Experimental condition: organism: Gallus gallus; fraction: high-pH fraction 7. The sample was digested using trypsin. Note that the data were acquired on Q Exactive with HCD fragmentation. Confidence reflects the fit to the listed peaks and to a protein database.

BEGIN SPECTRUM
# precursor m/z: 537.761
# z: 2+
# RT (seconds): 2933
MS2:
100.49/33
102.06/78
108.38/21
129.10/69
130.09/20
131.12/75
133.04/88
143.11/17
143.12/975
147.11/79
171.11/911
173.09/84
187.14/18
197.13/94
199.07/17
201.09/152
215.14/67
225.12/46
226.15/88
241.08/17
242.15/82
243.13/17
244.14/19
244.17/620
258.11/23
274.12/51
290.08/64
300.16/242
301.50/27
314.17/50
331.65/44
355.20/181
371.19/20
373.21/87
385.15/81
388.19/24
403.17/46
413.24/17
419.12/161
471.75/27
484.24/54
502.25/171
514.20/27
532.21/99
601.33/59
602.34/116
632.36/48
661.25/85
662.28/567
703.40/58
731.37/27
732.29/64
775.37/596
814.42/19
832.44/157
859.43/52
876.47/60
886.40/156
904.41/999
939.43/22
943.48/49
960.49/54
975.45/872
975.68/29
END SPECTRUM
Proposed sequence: VAELC[Carbamidomethyl]EEPK, secure
PTMs: carbamidomethylation on C5
Monoisotopic mass: 1073.5063 Da
Intensity explained: 85%
Bond coverage: 8 of 8
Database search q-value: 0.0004
Organism: Gallus gallus
Residues the ladder does not order: none
Interpreted peaks: 147.11 = y1, 244.17 = y2, 373.21 = y3, 502.25 = y4, 662.28 = y5, 331.65 = y5++, 775.37 = y6, 388.19 = y6++, 904.41 = y7, 975.45 = y8, 171.11 = b2, 300.16 = b3, 413.24 = b4, 129.10 = y1-H2O, 130.09 = y1-NH3, 226.15 = y2-H2O, 355.20 = y3-H2O, 484.24 = y4-H2O, 886.40 = y7-H2O, 143.12 = a2, 173.09 = internal AE-CO, 201.09 = internal AE, 215.14 = internal EL-CO, 225.12 = internal EL-H2O, 243.13 = internal EL, 274.12 = internal LC[Carbamidomethyl], 290.08 = internal C[Carbamidomethyl]E, 314.17 = internal AEL, 385.15 = internal ELC[Carbamidomethyl]-H2O, 403.17 = internal ELC[Carbamidomethyl], 419.12 = internal C[Carbamidomethyl]EE, 532.21 = internal ELC[Carbamidomethyl]E, 102.06 = Imm-E, 133.04 = Imm-C(cam)